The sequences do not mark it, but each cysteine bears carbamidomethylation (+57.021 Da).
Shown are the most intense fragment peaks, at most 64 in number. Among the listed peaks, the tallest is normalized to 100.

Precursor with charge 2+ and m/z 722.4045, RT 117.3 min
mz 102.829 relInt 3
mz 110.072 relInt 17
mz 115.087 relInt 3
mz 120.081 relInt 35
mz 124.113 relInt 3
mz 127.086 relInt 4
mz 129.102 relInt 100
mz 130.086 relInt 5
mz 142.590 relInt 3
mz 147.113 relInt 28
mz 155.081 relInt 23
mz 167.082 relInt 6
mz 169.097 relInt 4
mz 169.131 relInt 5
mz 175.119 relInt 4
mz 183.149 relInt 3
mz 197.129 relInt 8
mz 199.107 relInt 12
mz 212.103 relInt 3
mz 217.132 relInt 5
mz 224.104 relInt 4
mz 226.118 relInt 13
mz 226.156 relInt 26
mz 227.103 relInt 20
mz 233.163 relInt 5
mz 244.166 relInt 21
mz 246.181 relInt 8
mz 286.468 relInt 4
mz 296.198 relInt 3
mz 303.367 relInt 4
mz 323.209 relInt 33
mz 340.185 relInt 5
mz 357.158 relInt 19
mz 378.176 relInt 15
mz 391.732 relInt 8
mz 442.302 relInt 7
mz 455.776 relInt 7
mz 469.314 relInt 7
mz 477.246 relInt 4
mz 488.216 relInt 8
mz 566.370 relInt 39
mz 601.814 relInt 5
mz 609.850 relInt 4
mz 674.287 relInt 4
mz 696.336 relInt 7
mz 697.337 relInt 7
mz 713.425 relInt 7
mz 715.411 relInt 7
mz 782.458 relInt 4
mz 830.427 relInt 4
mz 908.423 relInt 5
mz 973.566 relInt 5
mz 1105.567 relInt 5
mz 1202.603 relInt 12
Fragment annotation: y1-H2O at 129.10, imm. F at 120.08, y1 at 147.11, y2 at 246.18, y4 at 442.30, y6 at 715.41, y10 at 1105.57, y1-NH3 at 130.09, y11²⁺ at 601.81
Call: KIPGAFDWSPVVK
How sure: very high
Modifications: none
Molecular formula: C70H106N16O17
Monoisotopic mass: 1442.7922 Da
Error: +1.6 ppm
Explained intensity: 33%
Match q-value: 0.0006
Protein match: Nicotinamide N-methyltransferase (NNMT, A0ABI7ZDY4)
Species: Felis catus
Residues whose order the peaks leave open: K1-I2, G4-D7, W8-S9, P10-V11

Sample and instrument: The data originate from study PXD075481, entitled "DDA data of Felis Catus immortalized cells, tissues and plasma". The sample derives from Felis catus. The sample: material: brain tissue; health: healthy. The enzyme used for digestion was trypsin. Acquisition details: instrument Q Exactive HF, fragmentation HCD.